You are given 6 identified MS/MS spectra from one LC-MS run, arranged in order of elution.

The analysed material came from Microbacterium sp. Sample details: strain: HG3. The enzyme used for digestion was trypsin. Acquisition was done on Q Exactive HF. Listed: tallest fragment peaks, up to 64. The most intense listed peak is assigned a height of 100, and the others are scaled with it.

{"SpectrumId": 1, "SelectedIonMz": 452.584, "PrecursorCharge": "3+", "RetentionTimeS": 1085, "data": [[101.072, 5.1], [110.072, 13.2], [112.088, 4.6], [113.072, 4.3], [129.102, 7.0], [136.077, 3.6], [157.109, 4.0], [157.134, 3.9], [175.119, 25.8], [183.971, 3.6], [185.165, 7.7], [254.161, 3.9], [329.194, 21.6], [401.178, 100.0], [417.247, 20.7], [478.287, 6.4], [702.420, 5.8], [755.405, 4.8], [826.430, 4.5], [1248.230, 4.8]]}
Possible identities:
  REDPRDVVLTR - 0.90
Monoisotopic mass: 1354.7317 Da; Share of listed intensity explained: 59%; Order not fixed by the main ion series: R1-D3, P4-R5, D6-T10
Ion assignments:
imm(R-NH3): 112.088
y1-H2O: 157.109
y1: 175.119
internal PR: 254.161
b3: 401.178
y8++: 478.287
y6: 702.420

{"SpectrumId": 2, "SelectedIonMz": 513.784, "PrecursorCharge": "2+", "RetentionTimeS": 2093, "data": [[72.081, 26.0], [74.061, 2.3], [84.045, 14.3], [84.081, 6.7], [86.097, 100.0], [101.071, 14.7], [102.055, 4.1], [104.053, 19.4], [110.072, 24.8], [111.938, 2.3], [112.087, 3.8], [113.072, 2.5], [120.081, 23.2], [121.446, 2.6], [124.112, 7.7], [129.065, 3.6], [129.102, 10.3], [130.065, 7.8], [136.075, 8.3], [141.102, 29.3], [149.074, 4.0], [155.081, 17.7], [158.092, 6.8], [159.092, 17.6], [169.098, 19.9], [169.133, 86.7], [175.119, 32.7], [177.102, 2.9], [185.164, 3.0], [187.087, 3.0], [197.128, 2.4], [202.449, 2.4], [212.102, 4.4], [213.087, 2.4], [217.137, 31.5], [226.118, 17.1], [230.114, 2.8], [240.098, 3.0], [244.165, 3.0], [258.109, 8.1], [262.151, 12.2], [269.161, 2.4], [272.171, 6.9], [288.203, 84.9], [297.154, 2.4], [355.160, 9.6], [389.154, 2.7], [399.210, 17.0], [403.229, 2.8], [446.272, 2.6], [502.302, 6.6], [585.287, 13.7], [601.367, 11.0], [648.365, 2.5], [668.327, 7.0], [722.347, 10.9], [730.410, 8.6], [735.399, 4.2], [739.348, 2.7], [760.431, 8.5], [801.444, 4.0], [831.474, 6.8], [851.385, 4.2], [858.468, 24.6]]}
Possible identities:
  APGAEVVDIR - 0.99
Monoisotopic mass: 1025.5506 Da; Share of listed intensity explained: 54%; Order not fixed by the main ion series: A1-P2
Ion assignments:
imm(V): 72.081
imm(E-H2O): 84.045
imm(L/I): 86.097
internal GA-CO: 101.071
imm(E): 102.055
imm(R-NH3): 112.087
internal GA: 129.065
a2: 141.102
internal PG: 155.081
y1-NH3: 158.092
b2: 169.098
y1: 175.119
b3: 226.118
internal GAE-H2O: 240.098
internal GAE: 258.109
a4: 269.161
y2: 288.203
b4: 297.154
internal PGAE: 355.160
y3: 403.229
y4: 502.302
y5: 601.367
y6: 730.410
y7: 801.444
y8: 858.468

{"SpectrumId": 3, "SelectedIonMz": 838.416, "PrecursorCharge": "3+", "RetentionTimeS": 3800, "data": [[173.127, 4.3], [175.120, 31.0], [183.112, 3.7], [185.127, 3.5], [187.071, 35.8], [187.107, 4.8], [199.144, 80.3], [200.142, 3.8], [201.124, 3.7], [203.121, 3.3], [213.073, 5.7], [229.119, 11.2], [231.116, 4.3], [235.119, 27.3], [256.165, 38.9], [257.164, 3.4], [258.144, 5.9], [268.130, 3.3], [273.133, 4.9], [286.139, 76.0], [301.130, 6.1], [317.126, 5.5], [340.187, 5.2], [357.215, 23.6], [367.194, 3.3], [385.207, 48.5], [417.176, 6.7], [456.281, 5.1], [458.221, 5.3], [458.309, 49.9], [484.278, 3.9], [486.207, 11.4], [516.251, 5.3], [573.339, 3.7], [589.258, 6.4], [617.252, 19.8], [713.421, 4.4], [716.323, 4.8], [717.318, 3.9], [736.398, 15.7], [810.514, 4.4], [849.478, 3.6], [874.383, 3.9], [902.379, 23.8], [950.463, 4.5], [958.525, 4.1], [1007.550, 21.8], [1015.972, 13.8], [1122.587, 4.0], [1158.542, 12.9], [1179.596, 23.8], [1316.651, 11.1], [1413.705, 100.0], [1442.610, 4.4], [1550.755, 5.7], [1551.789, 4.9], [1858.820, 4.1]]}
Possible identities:
  VVGEVMGQYHPHGDSAIYDALVR - 0.99
Monoisotopic mass: 2512.2169 Da; Share of listed intensity explained: 81%; Order not fixed by the main ion series: M6-Y9, S15-A16, A20-V22
Ion assignments:
y1: 175.120
internal AI: 185.127
internal GE: 187.071
b2: 199.144
internal EV-CO: 201.124
internal VM-CO: 203.121
internal EV: 229.119
internal VM: 231.116
internal HP: 235.119
b3: 256.165
y2-NH3: 257.164
internal VGE-H2O: 268.130
internal YH-CO: 273.133
internal VGE: 286.139
internal YH: 301.130
internal MGQ: 317.126
a4: 357.215
b4-H2O: 367.194
b4: 385.207
internal GEVM: 417.176
a5: 456.281
y4: 458.309
b5: 484.278
internal GQYH: 486.207
y5: 573.339
y6: 736.398
y7: 849.478
y9: 1007.550
y10: 1122.587
y11: 1179.596
y12: 1316.651
y13: 1413.705
y14: 1550.755

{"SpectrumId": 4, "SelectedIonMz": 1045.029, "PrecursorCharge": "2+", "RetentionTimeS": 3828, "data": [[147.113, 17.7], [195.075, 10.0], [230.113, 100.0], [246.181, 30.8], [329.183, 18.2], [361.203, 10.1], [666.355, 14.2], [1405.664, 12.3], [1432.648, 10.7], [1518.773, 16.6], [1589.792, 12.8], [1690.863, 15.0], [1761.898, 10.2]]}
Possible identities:
  TQVATALEQSASHVSFADVK - 0.90
Monoisotopic mass: 2088.0487 Da; Share of listed intensity explained: 69%; Order not fixed by the main ion series: T1-Q2, A4-V14, S15-A17
Ion assignments:
y1: 147.113
b2: 230.113
y2: 246.181
b3: 329.183
y3: 361.203
y6: 666.355

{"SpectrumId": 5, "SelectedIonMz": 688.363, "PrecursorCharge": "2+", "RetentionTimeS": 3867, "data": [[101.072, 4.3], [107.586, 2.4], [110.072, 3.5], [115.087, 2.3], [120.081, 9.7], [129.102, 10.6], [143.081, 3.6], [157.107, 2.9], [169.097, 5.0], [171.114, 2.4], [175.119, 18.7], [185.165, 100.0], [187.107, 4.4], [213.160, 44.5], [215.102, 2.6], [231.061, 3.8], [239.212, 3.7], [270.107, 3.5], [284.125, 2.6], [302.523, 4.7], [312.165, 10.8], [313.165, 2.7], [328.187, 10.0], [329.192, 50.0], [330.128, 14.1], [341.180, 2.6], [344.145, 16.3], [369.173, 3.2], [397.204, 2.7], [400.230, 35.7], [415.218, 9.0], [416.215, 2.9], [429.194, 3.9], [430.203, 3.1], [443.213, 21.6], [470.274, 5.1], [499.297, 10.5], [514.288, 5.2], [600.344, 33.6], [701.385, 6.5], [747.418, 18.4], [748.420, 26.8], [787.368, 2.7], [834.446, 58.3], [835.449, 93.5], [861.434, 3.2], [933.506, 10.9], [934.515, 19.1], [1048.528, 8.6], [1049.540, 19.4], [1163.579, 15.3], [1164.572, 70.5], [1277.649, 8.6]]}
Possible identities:
  VLDDVSFTVAPGR - 0.99
Monoisotopic mass: 1374.7143 Da; Share of listed intensity explained: 61%; Order not fixed by the main ion series: V1-L2, P11-G12
Ion assignments:
imm(F): 120.081
y1-H2O: 157.107
internal AP: 169.097
internal VA: 171.114
y1: 175.119
a2: 185.165
internal VS: 187.107
b2: 213.160
internal DV: 215.102
internal DD: 231.061
y3-NH3: 312.165
b3: 328.187
y3: 329.192
internal DDV: 330.128
internal LDD: 344.145
y4: 400.230
a4: 415.218
b4: 443.213
y5: 499.297
y6: 600.344
y7: 747.418
y8: 834.446
y9: 933.506
y11: 1163.579

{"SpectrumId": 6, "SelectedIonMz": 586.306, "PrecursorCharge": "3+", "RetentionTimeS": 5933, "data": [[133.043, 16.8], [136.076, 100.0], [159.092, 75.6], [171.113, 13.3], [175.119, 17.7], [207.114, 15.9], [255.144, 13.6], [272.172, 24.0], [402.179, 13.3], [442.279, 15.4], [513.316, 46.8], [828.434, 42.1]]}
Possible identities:
  C[Carbamidomethyl]AAVIAETLWEAGIPR - 0.90
Monoisotopic mass: 1755.8978 Da; Share of listed intensity explained: 71%; Order not fixed by the main ion series: C1-V4, I5-L9, W10-E11, G13-I14
Ion assignments:
a1: 133.043
imm(W): 159.092
internal AV: 171.113
y1: 175.119
y2-NH3: 255.144
y2: 272.172
b4: 402.179
y4: 442.279
y5: 513.316
y7: 828.434